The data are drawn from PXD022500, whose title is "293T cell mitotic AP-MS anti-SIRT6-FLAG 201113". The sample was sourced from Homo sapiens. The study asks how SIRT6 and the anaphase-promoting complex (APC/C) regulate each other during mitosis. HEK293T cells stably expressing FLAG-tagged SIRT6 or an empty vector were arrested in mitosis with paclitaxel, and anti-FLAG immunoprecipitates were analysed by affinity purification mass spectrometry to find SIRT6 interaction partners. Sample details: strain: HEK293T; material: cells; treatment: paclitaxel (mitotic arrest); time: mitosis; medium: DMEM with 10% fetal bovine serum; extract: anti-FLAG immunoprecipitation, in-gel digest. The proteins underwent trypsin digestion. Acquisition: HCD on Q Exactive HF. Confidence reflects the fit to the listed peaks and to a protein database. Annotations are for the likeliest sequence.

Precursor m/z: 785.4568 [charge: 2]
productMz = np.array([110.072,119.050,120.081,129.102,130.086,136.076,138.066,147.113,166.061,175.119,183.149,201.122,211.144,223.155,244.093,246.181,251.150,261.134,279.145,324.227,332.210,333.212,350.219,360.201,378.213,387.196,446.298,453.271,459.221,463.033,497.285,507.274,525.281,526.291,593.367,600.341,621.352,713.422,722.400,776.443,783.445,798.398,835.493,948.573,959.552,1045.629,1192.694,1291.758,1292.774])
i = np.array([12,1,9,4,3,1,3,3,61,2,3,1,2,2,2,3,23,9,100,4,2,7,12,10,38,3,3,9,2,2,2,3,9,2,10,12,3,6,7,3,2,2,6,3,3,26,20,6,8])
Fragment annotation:
mz,ion
110.072,immonium H
120.081,immonium F
129.102,y1-H2O
130.086,y1-NH3
138.066,a1
147.113,y1
166.061,b1
183.149,PL-CO internal
201.122,LS internal
211.144,PL internal
246.181,y2
251.150,a2
261.134,b2-H2O
279.145,b2
324.227,PLL internal
333.212,y3
350.219,a3
360.201,b3-H2O
378.213,b3
446.298,y4
453.271,PLLE internal
497.285,a4
507.274,b4-H2O
525.281,b4
593.367,y5
600.341,PLLEF internal
713.422,PLLEFL internal
722.400,y6
776.443,precursor-H2O²⁺
835.493,y7
948.573,y8
1045.629,y9
1192.694,y10
1291.758,y11
Call: (+27.99)-HLVFPLLEFLSVK
Chance of being right: 90%
Could also be: none in contention
PTMs: formylation on the N-terminus | Chemical formula: C78H120N16O18 | Calculated mass: 1568.8967 Da | Precursor error: +1.5 ppm | Explained intensity: 92% | Protein: Eukaryotic translation initiation factor 3 subunit E (EIF3E, P60228) | Position in protein: 17-29 | Taxon: Homo sapiens | Neutral mass: 1568.899 Da | Stretches of unproven order: none